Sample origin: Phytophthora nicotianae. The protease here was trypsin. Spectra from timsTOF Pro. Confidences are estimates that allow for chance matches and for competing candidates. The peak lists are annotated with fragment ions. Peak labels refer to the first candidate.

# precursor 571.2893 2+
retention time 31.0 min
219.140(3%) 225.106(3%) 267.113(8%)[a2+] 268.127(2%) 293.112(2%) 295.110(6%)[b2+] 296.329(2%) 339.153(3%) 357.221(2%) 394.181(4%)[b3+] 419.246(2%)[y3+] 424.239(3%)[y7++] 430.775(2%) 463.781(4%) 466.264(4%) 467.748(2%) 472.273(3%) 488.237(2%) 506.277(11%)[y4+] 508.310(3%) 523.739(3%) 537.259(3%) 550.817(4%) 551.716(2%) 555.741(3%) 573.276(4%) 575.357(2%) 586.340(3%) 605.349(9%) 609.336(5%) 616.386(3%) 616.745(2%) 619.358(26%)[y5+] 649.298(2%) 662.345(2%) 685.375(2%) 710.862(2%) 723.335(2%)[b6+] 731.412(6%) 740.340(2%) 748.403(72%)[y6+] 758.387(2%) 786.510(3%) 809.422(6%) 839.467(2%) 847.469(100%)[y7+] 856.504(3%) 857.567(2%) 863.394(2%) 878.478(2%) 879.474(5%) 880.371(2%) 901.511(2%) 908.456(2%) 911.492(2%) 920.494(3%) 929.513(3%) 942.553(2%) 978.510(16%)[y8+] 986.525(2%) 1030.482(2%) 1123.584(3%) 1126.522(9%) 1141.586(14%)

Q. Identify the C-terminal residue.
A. Phenylalanine, F.

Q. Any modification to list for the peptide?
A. No, there is none to report.

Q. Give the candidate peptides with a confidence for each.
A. YMVELSRPF, probability 99%

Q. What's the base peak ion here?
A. Ion y7+ is the peak at m/z 847.469: the last 7 residues (VELSRPF), charge 1+.

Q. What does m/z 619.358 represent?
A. m/z 619.358 corresponds to y5+, i.e. the last 5 residues (LSRPF), charge 1+.

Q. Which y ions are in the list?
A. y3, y4, y5, y6, y7 and y8.